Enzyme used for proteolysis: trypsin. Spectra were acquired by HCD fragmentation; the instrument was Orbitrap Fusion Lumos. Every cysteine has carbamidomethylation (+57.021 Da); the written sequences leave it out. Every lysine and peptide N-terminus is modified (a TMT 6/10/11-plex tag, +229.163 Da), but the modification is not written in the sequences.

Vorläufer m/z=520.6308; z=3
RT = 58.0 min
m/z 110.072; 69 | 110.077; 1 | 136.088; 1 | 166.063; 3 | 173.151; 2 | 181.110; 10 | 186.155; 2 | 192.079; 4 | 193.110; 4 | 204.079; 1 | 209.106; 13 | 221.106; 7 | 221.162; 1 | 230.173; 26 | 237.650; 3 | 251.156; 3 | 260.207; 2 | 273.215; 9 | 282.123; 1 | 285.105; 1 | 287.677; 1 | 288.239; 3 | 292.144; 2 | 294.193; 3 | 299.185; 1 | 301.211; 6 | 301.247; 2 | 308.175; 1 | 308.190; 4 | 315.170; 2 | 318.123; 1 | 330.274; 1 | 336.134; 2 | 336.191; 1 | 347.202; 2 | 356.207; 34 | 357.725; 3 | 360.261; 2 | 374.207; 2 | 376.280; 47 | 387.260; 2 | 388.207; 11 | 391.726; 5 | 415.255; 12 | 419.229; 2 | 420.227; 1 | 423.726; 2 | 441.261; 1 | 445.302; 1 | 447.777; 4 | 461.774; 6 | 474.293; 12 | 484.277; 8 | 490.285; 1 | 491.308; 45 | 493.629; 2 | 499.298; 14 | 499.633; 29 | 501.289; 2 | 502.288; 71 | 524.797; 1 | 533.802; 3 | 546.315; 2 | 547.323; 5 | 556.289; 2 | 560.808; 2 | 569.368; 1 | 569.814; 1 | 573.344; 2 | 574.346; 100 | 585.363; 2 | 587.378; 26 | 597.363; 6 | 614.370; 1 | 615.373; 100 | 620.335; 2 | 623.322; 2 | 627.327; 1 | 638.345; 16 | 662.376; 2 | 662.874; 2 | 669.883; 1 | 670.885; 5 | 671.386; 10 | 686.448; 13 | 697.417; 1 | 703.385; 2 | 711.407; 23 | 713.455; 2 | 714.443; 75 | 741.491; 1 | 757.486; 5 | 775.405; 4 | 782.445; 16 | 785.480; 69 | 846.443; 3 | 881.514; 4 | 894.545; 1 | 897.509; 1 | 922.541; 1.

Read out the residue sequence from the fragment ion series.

The precursor's neutral mass is 1558.871 Da, given m/z 520.6308 and charge 3+.

y series, read from the C-terminus, starting from water plus a proton (19.018):
y1 376.280: +357.262 = K(+229.16)
y2 491.308: +115.028 = D
y3 638.345: +147.037 = M(+15.99)
y4 775.405: +137.060 = H
y5 846.443: +71.038 = A
Subtracting the last y ion from MH+: 713.43 = a gap, left open

b ions, from the N-terminus, starting at a proton (1.007):
b1 301.211: +300.204 = A with the terminal +229.16
b2 415.255: +114.044 = N
b3 502.288: +87.033 = S
b4 615.373: +113.085 = L/I
b5 714.443: +99.070 = V
b6 785.480: +71.037 = A
b7 922.541: +137.061 = H
Last b ion to MH+ minus water: 619.33 = a gap, left open

The matched sequence, ANSLVAHM(+15.99)DK, has a theoretical mass of 1558.854 Da. The ladders do not distinguish L from I.

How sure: 99%
Fragment assignments: y3-CH4SO+ at 574.346; b4+ at 615.373; b5+ at 714.443; b3+ at 502.288; imm(H) at 110.072; b6+ at 785.480; y1+ at 376.280; y2+ at 491.308; y4-CH4SO++ at 356.207; intact tag at 230.173; a4+ at 587.378; y4-CH4SO+ at 711.407; y3+ at 638.345; y5-CH4SO+ at 782.445; prec-CH4SO+++ at 499.298; a5+ at 686.448; internal AH at 209.106; a3+ at 474.293; b2+ at 415.255; y4++ at 388.207; internal AH-CO at 181.110; a1+ at 273.215; b3-H2O+ at 484.277; b7++ at 461.774; b1+ at 301.211; b4-H2O+ at 597.363; y5-CH4SO++ at 391.726; a6+ at 757.486; y6-CH4SO+ at 881.514; y4+ at 775.405; y5+ at 846.443; y5++ at 423.726; a2+ at 387.260; y3-H2O+ at 620.335; internal NSL at 315.170; internal HM(+15.99) at 285.105; b7+ at 922.541; internal VAH at 308.175; a7+ at 894.545; b5-NH3+ at 697.417